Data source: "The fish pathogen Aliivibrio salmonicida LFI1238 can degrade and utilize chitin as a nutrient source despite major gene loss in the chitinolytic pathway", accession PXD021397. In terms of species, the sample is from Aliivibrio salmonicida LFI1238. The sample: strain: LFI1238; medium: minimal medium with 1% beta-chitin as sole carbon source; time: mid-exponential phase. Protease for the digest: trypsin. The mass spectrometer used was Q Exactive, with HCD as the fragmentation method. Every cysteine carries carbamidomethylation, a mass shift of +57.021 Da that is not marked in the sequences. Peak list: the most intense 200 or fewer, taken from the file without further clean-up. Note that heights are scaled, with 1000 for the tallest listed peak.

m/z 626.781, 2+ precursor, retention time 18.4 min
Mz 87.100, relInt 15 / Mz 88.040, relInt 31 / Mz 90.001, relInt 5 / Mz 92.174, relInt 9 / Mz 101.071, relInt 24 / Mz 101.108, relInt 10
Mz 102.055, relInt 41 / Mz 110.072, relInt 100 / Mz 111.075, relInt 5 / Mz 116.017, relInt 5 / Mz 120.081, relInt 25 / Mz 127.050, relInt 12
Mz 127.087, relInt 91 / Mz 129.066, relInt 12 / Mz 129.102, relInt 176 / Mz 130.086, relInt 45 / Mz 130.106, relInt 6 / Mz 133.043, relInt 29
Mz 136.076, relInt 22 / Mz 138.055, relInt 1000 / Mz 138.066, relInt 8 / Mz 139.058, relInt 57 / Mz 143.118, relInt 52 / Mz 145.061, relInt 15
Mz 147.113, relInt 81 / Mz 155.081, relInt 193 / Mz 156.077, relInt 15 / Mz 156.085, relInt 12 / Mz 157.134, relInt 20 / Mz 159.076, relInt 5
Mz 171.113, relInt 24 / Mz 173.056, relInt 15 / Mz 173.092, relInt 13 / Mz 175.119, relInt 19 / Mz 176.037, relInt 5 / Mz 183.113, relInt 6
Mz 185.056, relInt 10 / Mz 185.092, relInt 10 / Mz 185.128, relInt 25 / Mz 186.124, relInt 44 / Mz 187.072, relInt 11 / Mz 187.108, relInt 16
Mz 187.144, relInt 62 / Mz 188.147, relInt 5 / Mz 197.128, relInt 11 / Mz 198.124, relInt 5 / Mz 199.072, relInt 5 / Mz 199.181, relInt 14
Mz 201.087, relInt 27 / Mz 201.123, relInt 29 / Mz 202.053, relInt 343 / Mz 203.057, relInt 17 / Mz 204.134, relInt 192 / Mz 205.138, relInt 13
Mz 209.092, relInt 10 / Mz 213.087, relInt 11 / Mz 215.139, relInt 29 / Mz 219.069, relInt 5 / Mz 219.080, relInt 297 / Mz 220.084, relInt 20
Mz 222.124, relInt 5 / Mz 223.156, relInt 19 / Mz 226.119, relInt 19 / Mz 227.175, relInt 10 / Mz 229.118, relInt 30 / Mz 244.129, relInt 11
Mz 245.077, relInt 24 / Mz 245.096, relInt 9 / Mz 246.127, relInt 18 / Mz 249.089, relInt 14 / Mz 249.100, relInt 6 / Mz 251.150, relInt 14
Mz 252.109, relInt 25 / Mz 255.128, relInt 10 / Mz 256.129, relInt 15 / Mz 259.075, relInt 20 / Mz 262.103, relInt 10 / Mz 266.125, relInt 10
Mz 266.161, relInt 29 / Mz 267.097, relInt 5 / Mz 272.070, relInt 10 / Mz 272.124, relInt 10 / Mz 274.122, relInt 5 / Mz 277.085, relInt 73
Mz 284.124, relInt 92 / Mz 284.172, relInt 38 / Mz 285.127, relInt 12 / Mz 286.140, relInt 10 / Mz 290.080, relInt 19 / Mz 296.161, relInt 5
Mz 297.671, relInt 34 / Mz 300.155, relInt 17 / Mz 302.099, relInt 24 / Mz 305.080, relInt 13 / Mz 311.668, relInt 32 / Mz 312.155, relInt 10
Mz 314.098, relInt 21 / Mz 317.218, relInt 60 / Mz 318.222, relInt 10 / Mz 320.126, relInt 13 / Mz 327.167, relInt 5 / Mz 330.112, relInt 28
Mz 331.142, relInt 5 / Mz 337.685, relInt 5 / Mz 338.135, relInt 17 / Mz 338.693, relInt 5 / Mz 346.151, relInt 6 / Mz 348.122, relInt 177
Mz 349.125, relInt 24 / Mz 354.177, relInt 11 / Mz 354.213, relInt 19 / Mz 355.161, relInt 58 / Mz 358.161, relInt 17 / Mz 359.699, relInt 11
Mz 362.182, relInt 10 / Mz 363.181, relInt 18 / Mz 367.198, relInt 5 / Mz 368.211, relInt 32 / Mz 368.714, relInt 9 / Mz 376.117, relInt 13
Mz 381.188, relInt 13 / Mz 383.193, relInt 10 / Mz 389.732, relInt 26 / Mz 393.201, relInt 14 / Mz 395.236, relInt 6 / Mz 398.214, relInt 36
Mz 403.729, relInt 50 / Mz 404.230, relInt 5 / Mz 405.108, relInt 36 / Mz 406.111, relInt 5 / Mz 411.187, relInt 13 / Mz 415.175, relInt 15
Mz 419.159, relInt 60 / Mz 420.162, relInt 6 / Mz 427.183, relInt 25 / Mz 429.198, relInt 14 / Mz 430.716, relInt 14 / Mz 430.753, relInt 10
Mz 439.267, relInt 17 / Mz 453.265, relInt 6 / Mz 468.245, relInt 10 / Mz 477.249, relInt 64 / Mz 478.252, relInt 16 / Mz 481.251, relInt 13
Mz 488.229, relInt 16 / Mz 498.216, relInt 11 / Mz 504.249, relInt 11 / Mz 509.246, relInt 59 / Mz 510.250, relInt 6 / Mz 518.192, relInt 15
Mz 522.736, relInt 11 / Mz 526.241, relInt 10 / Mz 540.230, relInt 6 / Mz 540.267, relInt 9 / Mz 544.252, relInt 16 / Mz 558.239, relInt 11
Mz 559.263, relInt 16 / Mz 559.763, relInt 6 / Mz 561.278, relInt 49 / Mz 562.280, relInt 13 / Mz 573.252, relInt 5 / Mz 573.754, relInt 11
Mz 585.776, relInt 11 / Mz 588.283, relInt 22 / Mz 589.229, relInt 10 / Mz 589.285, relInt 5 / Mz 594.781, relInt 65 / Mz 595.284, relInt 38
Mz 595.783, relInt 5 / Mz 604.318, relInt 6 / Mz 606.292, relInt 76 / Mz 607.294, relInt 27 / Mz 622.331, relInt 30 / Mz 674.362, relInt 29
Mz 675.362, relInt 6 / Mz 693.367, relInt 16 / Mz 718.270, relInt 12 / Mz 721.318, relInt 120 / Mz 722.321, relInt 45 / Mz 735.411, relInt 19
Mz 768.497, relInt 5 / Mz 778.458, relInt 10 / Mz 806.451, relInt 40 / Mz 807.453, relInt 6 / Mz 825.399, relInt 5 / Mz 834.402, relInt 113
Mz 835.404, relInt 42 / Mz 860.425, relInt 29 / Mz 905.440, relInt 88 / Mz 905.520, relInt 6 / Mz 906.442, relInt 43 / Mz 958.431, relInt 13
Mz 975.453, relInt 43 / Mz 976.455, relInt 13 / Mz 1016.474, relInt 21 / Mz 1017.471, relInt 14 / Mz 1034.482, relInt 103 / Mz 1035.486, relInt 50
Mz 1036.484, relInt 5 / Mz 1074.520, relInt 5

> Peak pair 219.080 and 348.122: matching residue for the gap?
The gap comes to 129.042. The residue that fits is glutamate (E), residue mass 129.043.

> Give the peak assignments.
y1 +K (147.113), y2 +G (204.134), y3 +I (317.218), y4 +C (477.249), y5 +E (606.292), y6 +D (721.318), y7 +L (834.402), y8 +A (905.440), y9 +E (1034.482), b2 +AM(ox) (219.080), b3 +E (348.122), b4 +A (419.159), y1-H2O (129.102), y1-NH3 (130.086), y2-H2O (186.124), y2-NH3 (187.108), y5-H2O (588.283), y9-H2O (1016.474), b2-CH4SO (155.081), b3-CH4SO (284.124), b3-H2O (330.112), b4-CH4SO (355.161), b5-CH4SO (468.245), a3 (320.126), prec-CH4SO²⁺ (594.781), internal ALD (300.155), internal CIG (331.142), internal LDE (358.161), internal DEC (405.108), internal EALD (429.198), internal LDEC (518.192), imm. D (88.040), imm. K (101.108), imm. E (102.055), imm. C(cam) (133.043), y1-H2O iso1 (130.106), b2-CH4SO iso1 (156.085), y2 iso1 (205.138), b2 iso1 (220.084), b3-CH4SO iso1 (285.127), y3 iso1 (318.222), b3 iso1 (349.125), internal DEC iso1 (406.111), b4 iso1 (420.162), y4 iso1 (478.252), y5-H2O iso1 (589.285), prec-CH4SO²⁺ iso1 (595.284), prec-CH4SO²⁺ iso2 (595.783), y5 iso1 (607.294), y6 iso1 (722.321), y7 iso1 (835.404), y8 iso1 (906.442), y9-H2O iso1 (1017.471), y9 iso1 (1035.486), y9 iso2 (1036.484)

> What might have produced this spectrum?
AM(ox)EALDECIGK
Assignment confidence: firm

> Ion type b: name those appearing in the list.
b2, b3 and b4.